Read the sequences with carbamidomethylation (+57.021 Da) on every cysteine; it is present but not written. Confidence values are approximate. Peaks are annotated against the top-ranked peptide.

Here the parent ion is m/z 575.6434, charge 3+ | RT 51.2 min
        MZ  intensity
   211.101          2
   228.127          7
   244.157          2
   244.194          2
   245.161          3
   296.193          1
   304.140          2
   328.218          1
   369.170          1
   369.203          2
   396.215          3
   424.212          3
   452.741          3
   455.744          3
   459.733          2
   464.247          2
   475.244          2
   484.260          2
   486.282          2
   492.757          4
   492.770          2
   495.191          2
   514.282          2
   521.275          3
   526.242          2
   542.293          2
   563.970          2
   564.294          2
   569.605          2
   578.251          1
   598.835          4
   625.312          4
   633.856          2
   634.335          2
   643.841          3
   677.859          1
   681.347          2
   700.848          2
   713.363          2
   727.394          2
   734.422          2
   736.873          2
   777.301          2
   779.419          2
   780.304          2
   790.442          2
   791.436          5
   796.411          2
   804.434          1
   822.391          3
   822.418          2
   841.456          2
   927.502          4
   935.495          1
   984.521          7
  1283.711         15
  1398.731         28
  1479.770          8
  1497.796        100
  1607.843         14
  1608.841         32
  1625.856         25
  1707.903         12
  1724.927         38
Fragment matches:
* 790.442 = y8
* 927.502 = y9
* 464.247 = y9^2
* 984.521 = y10
* 492.770 = y10^2
* 542.293 = y11^2
* 598.835 = y12^2
* 1283.711 = y13
* 1398.731 = y14
* 1497.796 = y15
* 1625.856 = y16
* 935.495 = b9
* 455.744 = y9-NH3^2
* 484.260 = y10-NH3^2
* 633.856 = y13-NH3^2
* 1479.770 = y15-H2O
* 1607.843 = y16-H2O
* 1608.841 = y16-NH3
* 804.434 = y16-H2O^2
* 424.212 = b4-H2O
* 625.312 = b6-NH3
* 459.733 = b9-NH3^2
* 1724.927 = prec
Candidate: VQVDSLVGHGGIFATPK [99%]
Elemental formula: C78H125N21O23
Theoretical neutral mass: 1723.9257 Da
Intensity explained: 75%
Measured neutral mass: 1723.908 Da
Order not fixed by the main ion series: G10-K17

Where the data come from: Proteins were subjected to digestion with trypsin.